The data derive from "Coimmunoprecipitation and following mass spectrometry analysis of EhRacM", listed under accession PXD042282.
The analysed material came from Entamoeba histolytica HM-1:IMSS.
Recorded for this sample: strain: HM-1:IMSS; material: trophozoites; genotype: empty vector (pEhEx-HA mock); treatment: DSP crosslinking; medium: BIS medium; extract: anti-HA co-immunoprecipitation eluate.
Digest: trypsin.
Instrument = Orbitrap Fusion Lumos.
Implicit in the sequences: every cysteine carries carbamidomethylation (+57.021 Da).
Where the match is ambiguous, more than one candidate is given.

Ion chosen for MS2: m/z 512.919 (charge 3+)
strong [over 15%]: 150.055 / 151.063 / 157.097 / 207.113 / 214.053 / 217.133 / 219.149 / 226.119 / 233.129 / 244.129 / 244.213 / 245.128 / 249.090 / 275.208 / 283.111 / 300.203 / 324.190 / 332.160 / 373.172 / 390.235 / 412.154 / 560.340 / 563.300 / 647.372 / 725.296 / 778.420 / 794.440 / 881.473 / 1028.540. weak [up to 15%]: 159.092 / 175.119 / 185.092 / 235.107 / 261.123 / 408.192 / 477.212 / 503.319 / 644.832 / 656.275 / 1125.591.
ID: TM(+15.99)YPFSFSGIDKK, probability 0.99
Calculated mass: 1535.7330 Da | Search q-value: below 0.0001 | Protein: Vacuolar sorting protein 26, putative (EHI_062490, A0A8U0WP80) | Stretches of unproven order: T1-M2
Matched peaks:
m/z 185.092: b2-CH4SO
m/z 207.113: int(FS-CO)
m/z 217.133: int(PF-CO)
m/z 233.129: int(YP-CO)
m/z 235.107: int(FS)
m/z 244.129: int(DK)
m/z 245.128: int(PF)
m/z 249.090: b2
m/z 261.123: int(YP)
m/z 275.208: y2
m/z 324.190: y6(2+)
m/z 332.160: int(PFS)
m/z 373.172: int(SGID)
m/z 390.235: y3
m/z 408.192: int(YPF)
m/z 412.154: b3
m/z 503.319: y4
m/z 560.340: y5
m/z 563.300: y10(2+)
m/z 644.832: y11(2+)
m/z 647.372: y6
m/z 656.275: b5
m/z 725.296: b6-H2O
m/z 794.440: y7
m/z 881.473: y8
m/z 1028.540: y9
m/z 1125.591: y10